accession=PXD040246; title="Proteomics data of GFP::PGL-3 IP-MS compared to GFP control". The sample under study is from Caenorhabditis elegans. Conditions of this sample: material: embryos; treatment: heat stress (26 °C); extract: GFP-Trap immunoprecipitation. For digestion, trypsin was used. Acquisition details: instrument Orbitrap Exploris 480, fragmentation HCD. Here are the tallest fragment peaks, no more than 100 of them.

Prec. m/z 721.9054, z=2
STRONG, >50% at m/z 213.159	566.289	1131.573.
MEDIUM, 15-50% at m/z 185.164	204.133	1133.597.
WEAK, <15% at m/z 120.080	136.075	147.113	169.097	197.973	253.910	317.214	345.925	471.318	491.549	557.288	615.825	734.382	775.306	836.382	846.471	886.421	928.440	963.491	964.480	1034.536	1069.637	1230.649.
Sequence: VIVPATQC[+57.0215]GSLIGK, 99%
Modified residues: carbamidomethylation on C8 | Theoretical neutral mass: 1441.7963 Da | Mass error: -0.0 ppm | Cleavages seen: 8 of 13 | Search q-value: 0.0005 | Protein match: K Homology domain-containing protein (pes-4, Q95Y67) | Protein's organism: Caenorhabditis elegans | Neutral mass: 1441.796 Da | Order not fixed by the main ion series: V1-I2, T6-Q7, C8-L11
Annotation:
y1	147.113
internal PA	169.097
a2	185.164
y2	204.133
b2	213.159
y3	317.214
y11-H2O^2	557.288
y11^2	566.289
y12^2	615.825
y7	734.382
y9	963.491
y10	1034.536
y11	1131.573
y12	1230.649